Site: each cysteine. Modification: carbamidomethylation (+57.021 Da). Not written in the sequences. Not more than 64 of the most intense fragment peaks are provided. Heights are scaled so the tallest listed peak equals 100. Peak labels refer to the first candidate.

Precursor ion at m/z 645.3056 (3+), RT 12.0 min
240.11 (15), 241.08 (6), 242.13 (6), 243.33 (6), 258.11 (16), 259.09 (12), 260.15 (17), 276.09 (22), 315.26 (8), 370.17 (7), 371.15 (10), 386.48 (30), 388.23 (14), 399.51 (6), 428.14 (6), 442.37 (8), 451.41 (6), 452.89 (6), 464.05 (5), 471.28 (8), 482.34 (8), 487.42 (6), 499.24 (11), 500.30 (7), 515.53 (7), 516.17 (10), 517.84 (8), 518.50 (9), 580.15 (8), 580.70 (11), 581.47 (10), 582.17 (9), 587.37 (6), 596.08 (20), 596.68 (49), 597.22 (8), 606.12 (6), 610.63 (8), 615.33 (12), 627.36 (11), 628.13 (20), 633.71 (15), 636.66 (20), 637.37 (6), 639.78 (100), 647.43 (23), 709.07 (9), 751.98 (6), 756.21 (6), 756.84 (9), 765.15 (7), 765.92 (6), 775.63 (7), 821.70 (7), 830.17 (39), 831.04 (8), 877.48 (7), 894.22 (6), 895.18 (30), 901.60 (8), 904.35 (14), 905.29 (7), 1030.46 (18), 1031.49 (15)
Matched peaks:
- 258.11: y2-H2O or b4(2+)
- 276.09: y2
- 371.15: a3
- 451.41: b7(2+)
- 452.89: y7(2+)
- 516.17: b8(2+)
- 580.70: b9(2+)
- 582.17: y9(2+)
- 596.68: b14(3+)
- 615.33: a5
- 709.07: b11(2+)
- 830.17: b13(2+)
- 904.35: y7
- 905.29: y7 13C
- 1030.46: b8
- 1031.49: b8 13C
Interpretation: NKRDEEEEEEKLEEK (confident)
Modifications: none
Molecular formula: C78H128N22O35
Precursor mass error: +1.9 ppm
Intensity explained: 30%
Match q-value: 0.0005
Protein's organism: Mus musculus
Measured neutral mass: 1932.895 Da
Residues the ladder does not order: N1-E6, E10-K11, L12-E13

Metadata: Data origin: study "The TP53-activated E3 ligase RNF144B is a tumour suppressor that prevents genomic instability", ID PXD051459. The material is from Mus musculus. Recorded for this sample: material: oncogene-expressing (E1A, HRas G12V) mouse embryonic fibroblasts; genotype: Rnf144b knockdown (shRNA); medium: DMEM with 10% FBS. Cleavage enzyme: trypsin. Mass spectrometer Orbitrap Eclipse, fragmentation HCD. Fragment tolerance: 0.5 m/z.